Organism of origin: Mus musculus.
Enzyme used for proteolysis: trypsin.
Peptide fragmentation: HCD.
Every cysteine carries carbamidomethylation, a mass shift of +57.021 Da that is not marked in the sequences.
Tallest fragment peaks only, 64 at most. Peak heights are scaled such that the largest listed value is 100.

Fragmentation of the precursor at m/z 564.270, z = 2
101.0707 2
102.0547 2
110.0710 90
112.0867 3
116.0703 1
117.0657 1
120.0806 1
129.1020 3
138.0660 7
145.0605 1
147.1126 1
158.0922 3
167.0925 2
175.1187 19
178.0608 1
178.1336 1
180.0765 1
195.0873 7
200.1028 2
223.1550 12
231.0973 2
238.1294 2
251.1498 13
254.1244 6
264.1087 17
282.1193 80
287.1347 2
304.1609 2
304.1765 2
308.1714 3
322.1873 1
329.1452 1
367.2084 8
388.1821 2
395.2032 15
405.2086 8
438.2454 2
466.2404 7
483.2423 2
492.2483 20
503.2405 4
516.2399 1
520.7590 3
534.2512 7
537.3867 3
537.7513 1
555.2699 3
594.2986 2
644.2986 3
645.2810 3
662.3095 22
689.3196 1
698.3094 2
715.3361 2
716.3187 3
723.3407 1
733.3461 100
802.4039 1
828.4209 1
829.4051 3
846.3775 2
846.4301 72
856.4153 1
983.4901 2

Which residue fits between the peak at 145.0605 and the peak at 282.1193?
For a gap of 137.0588, the match is histidine (H), with residue mass 137.0589.

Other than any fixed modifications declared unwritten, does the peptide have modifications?
No, nothing to report.

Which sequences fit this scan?
1) SGHLAQETER (0.90)

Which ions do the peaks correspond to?
101.0707 (Q immonium) | 102.0547 (E immonium) | 110.0710 (H immonium) | 112.0867 (R-NH3 immonium) | 117.0657 (a2) | 145.0605 (b2) | 158.0922 (y1-NH3) | 167.0925 (int GH-CO) | 175.1187 (y1) | 195.0873 (int GH) | 200.1028 (int AQ) | 223.1550 (int HL-CO) | 231.0973 (int ET) | 251.1498 (int HL) | 254.1244 (a3) | 264.1087 (b3-H2O) | 282.1193 (b3) | 287.1347 (y2-NH3) | 304.1609 (y2) | 308.1714 (int GHL) | 322.1873 (int HLA) | 329.1452 (int AQE) | 367.2084 (a4) | 388.1821 (y3-NH3) | 395.2032 (b4) | 405.2086 (y3) | 438.2454 (a5) | 466.2404 (b5) | 483.2423 (y8-H2O 2+) | 492.2483 (y8 2+) | 516.2399 (y4-H2O) | 520.7590 (y9 2+) | 534.2512 (y4) | 555.2699 (parent-H2O 2+) | 594.2986 (b6) | 644.2986 (y5-H2O) | 645.2810 (y5-NH3) | 662.3095 (y5) | 715.3361 (y6-H2O) | 716.3187 (y6-NH3) | 723.3407 (b7) | 733.3461 (y6) | 828.4209 (y7-H2O) | 829.4051 (y7-NH3) | 846.4301 (y7) | 983.4901 (y8)

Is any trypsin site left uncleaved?
Zero.

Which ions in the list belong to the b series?
b2, b3, b4, b5, b6 and b7.